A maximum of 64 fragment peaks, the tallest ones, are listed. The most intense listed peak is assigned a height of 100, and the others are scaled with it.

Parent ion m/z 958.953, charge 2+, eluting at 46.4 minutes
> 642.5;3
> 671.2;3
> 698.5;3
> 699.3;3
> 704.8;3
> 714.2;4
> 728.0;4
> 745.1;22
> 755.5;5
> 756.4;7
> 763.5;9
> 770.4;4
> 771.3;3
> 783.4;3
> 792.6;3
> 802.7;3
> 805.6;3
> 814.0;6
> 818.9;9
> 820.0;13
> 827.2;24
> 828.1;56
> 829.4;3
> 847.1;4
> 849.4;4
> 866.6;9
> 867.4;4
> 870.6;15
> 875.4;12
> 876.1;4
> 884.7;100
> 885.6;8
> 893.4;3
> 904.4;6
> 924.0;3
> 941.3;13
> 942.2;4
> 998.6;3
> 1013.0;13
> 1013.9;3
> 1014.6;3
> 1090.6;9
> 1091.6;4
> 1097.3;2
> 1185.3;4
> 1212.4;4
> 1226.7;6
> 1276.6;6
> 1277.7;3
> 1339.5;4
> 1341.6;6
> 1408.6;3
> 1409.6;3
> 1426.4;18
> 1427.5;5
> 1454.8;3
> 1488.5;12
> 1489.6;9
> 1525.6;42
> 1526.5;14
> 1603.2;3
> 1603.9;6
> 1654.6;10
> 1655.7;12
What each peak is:
904.4: y8
1090.6: y9 +W
1276.6: y11 +GE
1488.5: y13 +PD
745.1: y13^2
827.2: b8
1185.3: b11 +WGD
1426.4: b13 +KI
1525.6: b14 +V
763.5: b14^2
1654.6: b15 +E
828.1: b15^2
884.7: b16^2 +L
1408.6: b13-18
818.9: b15-18^2
1091.6: y9 13C
1277.7: y11 13C
1427.5: b13 13C
1489.6: y13 13C
1526.5: b14 13C
Rank 1: ALEDPDGEWGDKIVELM
Match confidence: 0.99
Mods: none
Molecular formula: C84H129N19O30S
Theoretical neutral mass: 1915.8873 Da
Explained intensity: 62%
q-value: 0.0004
Specificity: one end was not made by the enzyme

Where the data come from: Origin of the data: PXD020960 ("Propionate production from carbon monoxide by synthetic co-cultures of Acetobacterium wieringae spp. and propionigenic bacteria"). Species listed for the study: Acetobacterium wieringae and Anaerotignum neopropionicum DSM 3847. Sample conditions: strain: Acetobacterium wieringae strain JM + Anaerotignum neopropionicum DSM 3847; material: cell pellet; treatment: carbon monoxide with 20 mM acetate; medium: basal medium with 1 mM formate, 0.1 g/L yeast extract, 20 mM acetate, CO/N2/CO2 (50:30:20) headspace; time: day 4; extract: SDS lysate, in-gel trypsin digest; fraction: gel slice 2. Proteolysis: trypsin. Run on LTQ Orbitrap, fragmented with CID. Fragment tolerance: 0.5 m/z.